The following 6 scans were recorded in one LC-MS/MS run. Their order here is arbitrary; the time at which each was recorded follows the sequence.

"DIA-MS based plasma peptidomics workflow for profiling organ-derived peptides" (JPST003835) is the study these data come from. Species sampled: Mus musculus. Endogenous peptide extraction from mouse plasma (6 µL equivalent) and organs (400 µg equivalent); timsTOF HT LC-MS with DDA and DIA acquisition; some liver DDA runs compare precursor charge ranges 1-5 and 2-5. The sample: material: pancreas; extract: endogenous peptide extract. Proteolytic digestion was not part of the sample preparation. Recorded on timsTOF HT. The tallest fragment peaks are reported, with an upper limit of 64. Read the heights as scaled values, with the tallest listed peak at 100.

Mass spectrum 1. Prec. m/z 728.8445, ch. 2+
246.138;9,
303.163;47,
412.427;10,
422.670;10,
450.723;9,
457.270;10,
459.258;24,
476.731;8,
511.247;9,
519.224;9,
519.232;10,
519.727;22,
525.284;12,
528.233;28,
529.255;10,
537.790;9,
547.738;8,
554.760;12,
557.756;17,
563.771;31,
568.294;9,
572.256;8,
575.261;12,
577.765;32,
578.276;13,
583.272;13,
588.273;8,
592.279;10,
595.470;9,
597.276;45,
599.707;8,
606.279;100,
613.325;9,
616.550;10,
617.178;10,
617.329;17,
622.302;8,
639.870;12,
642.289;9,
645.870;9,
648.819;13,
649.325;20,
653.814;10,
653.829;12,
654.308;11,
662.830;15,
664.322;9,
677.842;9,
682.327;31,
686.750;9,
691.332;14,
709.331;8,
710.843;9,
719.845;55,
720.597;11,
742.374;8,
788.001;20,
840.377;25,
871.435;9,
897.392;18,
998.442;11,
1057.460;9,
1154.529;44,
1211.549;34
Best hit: SSSFRGSMGTGVGLGG (0.99)
Fragment assignments:
| m/z | ion |
|---|---|
| 303.163 | y4 |
| 459.258 | y6 |
| 519.224 | b11-H2O^2+ |
| 519.727 | b11-NH3^2+ |
| 528.233 | b11^2+ |
| 577.765 | b12^2+ |
| 597.276 | b13-H2O^2+ |
| 606.279 | b13^2+ |
| 617.329 | y8 |
| 622.302 | b6 |
| 653.814 | b14-H2O^2+ |
| 654.308 | b14-NH3^2+ |
| 662.830 | b14^2+ |
| 682.327 | b15-H2O^2+ |
| 691.332 | b15^2+ |
| 709.331 | b7 |
| 719.845 | precursor-H2O^2+ |
| 840.377 | b8 |
| 897.392 | b9 |
| 998.442 | b10 |
| 1154.529 | b12 |
| 1211.549 | b13 |
Retention time: 21.4 min

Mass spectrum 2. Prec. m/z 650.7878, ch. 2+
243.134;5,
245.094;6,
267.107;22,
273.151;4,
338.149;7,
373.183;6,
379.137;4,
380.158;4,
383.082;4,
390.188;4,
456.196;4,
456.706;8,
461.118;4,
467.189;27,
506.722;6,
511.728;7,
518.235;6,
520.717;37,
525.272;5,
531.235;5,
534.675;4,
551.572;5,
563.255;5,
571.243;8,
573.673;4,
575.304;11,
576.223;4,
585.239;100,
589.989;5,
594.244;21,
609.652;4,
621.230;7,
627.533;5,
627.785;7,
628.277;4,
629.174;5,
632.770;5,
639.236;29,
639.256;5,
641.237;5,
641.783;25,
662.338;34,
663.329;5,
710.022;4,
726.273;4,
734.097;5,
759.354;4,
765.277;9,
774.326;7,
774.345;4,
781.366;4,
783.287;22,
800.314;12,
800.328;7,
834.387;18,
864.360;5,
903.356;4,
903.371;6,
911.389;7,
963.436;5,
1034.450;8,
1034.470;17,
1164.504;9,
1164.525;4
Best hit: HEAEGDSGKEEL (0.99)
Fragment assignments:
| m/z | ion |
|---|---|
| 243.134 | y2-H2O |
| 267.107 | b2 |
| 338.149 | b3 |
| 390.188 | y3 |
| 456.196 | b9^2+ |
| 467.189 | b4 |
| 520.717 | b10^2+ |
| 575.304 | y5 |
| 585.239 | b11^2+ |
| 621.230 | b6-H2O |
| 639.236 | b6 |
| 641.783 | precursor-H2O^2+ |
| 662.338 | y6 |
| 726.273 | b7 |
| 759.354 | y7-H2O |
| 765.277 | b8-H2O |
| 783.287 | b8 |
| 834.387 | y8 |
| 911.389 | b9 |
| 963.436 | y9 |
| 1034.470 | y10 |
Retention time: 6.4 min

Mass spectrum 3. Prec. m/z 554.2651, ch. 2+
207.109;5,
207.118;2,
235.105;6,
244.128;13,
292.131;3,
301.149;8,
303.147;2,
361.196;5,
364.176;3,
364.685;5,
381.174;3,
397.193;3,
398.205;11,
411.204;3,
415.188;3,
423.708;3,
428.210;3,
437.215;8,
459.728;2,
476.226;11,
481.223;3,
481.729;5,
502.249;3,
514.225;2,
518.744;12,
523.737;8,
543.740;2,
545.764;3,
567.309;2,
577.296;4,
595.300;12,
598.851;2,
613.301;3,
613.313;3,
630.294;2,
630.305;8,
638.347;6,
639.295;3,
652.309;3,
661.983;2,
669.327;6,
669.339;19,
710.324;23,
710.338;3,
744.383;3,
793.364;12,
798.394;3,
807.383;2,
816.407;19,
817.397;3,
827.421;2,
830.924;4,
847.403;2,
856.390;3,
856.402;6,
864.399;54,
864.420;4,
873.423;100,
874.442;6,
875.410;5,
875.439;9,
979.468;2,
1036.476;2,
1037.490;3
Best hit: AYGFRDPGPQ (0.99)
Fragment assignments:
| m/z | ion |
|---|---|
| 207.109 | a2 |
| 235.105 | b2 |
| 244.128 | y2 |
| 292.131 | b3 |
| 301.149 | y3 |
| 361.196 | internal-GFR |
| 381.174 | y4-NH3 |
| 398.205 | y4 |
| 428.210 | y8-H2O^2+ |
| 437.215 | y8^2+ |
| 476.226 | internal-GFRD |
| 481.223 | b9^2+ |
| 518.744 | y9^2+ |
| 577.296 | b5-H2O |
| 595.300 | b5 |
| 652.309 | y6-NH3 |
| 669.327 | y6 |
| 710.324 | b6 |
| 798.394 | y7-H2O |
| 807.383 | b7 |
| 816.407 | y7 |
| 856.390 | y8-NH3 |
| 864.399 | b8 |
| 873.423 | y8 |
| 1036.476 | y9 |
Retention time: 15.0 min

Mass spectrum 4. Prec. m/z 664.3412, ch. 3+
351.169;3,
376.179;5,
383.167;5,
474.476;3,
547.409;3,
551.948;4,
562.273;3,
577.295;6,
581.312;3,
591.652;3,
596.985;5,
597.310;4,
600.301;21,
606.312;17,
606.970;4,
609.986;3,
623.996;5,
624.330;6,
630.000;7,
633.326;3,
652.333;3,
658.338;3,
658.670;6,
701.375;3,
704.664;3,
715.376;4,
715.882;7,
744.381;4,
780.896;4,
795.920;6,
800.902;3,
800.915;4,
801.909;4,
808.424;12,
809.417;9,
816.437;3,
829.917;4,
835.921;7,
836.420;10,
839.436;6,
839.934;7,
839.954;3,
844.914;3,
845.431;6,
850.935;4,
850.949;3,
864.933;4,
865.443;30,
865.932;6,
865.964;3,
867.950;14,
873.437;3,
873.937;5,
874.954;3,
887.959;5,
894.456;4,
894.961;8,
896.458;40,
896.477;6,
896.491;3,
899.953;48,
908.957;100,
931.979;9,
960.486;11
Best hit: AGAGGSGSRISVSRSVWGGSVG (0.99)
Fragment assignments:
| m/z | ion |
|---|---|
| 351.169 | b9^2+ |
| 376.179 | y5 |
| 383.167 | b6-H2O |
| 658.338 | precursor-H2O^3+ |
| 658.670 | precursor-NH3^3+ |
| 715.376 | b16^2+ |
| 715.882 | b16^2+ isotope |
| 795.920 | y16^2+ |
| 808.424 | b17^2+ |
| 839.436 | y17^2+ |
| 839.934 | y17^2+ isotope |
| 865.443 | b19^2+ |
| 867.950 | y18^2+ |
| 896.458 | y19^2+ |
| 899.953 | b20-H2O^2+ |
| 908.957 | b20^2+ |
| 931.979 | y20^2+ |
| 960.486 | y21^2+ |
Retention time: 21.7 min

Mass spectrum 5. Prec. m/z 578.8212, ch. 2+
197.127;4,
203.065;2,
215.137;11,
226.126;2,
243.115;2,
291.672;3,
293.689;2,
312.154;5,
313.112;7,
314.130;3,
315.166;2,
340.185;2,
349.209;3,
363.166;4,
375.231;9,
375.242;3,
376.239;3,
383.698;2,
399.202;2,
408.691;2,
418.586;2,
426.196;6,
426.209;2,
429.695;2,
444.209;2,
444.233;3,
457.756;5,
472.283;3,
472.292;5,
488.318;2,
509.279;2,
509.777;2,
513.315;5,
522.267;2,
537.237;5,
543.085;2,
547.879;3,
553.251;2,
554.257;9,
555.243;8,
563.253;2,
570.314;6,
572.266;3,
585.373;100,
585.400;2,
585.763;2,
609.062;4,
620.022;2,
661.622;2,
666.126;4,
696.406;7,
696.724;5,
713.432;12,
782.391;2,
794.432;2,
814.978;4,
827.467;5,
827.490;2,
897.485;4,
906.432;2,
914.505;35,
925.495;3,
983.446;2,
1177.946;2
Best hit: EISNQPLSRL (0.99)
Fragment assignments:
| m/z | ion |
|---|---|
| 215.137 | a2 |
| 312.154 | b3-H2O |
| 315.166 | internal-ISN |
| 375.231 | y3 |
| 426.196 | b4-H2O |
| 444.209 | b4 |
| 457.756 | y8^2+ |
| 488.318 | y4 |
| 554.257 | b5-H2O |
| 555.243 | b5-NH3 |
| 570.314 | precursor-NH3^2+ |
| 572.266 | b5 |
| 585.373 | y5 |
| 696.406 | y6-NH3 |
| 713.432 | y6 |
| 827.467 | y7 |
| 897.485 | y8-NH3 |
| 914.505 | y8 |
Retention time: 22.7 min

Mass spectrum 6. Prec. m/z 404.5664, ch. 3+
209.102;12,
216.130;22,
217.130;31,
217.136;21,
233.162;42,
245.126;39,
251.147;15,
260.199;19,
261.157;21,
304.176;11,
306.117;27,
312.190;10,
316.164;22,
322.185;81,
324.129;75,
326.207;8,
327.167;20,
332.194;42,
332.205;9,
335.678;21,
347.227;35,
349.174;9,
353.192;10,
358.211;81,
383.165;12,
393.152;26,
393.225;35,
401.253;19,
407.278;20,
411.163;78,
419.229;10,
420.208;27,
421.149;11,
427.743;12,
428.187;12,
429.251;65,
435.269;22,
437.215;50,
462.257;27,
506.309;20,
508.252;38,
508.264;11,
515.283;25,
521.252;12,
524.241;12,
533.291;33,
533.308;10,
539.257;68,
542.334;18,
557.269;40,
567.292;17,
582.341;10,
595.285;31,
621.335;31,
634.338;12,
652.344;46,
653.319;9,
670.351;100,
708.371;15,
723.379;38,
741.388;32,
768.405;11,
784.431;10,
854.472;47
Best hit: PFIAIHADSKL (0.99)
Fragment assignments:
| m/z | ion |
|---|---|
| 217.136 | a2 |
| 245.126 | b2 |
| 260.199 | y2 |
| 322.185 | internal-AIH |
| 324.129 | internal-HAD |
| 327.167 | y6-NH3^2+ |
| 332.194 | internal-FIA |
| 335.678 | y6^2+ |
| 347.227 | y3 |
| 358.211 | b3 |
| 393.225 | internal-AIHA |
| 401.253 | a4 |
| 411.163 | internal-HADS |
| 419.229 | y8-NH3^2+ |
| 427.743 | y8^2+ |
| 429.251 | b4 |
| 435.269 | internal-IAIH |
| 437.215 | internal-IHAD |
| 462.257 | y4 |
| 515.283 | y5-H2O |
| 533.291 | y5 |
| 542.334 | b5 |
| 652.344 | y6-H2O |
| 653.319 | y6-NH3 |
| 670.351 | y6 |
| 854.472 | y8 |
Retention time: 26.5 min